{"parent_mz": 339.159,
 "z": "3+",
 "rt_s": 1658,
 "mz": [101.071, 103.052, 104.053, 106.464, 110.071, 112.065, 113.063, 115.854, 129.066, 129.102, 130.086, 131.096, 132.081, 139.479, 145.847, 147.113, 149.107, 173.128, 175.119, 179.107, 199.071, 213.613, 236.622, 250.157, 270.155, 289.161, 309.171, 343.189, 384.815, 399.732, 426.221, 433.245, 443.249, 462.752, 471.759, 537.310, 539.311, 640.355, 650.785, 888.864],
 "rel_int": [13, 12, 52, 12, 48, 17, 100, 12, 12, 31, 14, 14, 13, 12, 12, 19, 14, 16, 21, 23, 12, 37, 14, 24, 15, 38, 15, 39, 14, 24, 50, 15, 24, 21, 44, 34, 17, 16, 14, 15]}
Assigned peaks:
175.12 y1
289.16 y2
426.22 y3
213.61 y3^2
539.31 y4
270.16 y4^2
640.36 y5
104.05 imm M
110.07 imm H
Candidate peptides: {"MEDTLHNR": "99%"}
PTMs: none
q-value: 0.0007
Precursor neutral mass: 1014.455 Da

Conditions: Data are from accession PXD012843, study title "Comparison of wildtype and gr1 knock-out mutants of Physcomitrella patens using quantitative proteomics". Sampled organism(s): Physcomitrium patens. Recorded for this sample: material: protonema; treatment: low light; mixed genotypes: wild type background (plastid roGFP2 sensor line) and gr1 knockout. For digestion, trypsin was used. Instrument and fragmentation method: Q Exactive, HCD.